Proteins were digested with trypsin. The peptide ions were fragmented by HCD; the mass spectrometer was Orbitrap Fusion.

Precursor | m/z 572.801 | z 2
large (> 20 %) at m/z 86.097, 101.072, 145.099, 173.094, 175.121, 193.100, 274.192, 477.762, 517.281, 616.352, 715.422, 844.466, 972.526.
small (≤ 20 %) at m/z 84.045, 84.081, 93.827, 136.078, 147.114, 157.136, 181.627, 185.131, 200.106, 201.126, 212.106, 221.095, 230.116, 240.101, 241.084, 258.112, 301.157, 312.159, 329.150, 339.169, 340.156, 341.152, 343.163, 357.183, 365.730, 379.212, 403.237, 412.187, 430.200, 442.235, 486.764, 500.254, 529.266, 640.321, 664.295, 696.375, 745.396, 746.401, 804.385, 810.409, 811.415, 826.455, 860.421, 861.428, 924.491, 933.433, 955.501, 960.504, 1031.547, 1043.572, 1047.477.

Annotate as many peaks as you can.
- 175.121: y1
- 274.192: y2
- 403.237: y3
- 517.281: y4
- 616.352: y5
- 715.422: y6
- 844.466: y7
- 972.526: y8
- 486.764: y8++
- 1043.572: y9
- 173.094: b2
- 301.157: b3
- 430.200: b4
- 529.266: b5
- 500.254: y4-NH3
- 826.455: y7-H2O
- 955.501: y8-NH3
- 477.762: y8-H2O++
- 412.187: b4-H2O
- 145.099: a2
- 200.106: int AQ
- 230.116: int QE-CO
- 240.101: int QE-H2O
- 258.112: int QE
- 329.150: int AQE
- 339.169: int QEV-H2O
- 357.183: int QEV
- 442.235: int EVVN
- 84.045: immonium E-H2O
- 101.072: immonium Q

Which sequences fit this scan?
TAQEVVNEVR
Posterior probability: 99%
Other contenders: none in contention

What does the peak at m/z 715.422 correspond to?
The peak at m/z 715.422 is the ion y6, which here means the last 6 residues (VVNEVR), charge 1+.

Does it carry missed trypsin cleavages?
No missed sites.

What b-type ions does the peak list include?
b2, b3, b4 and b5.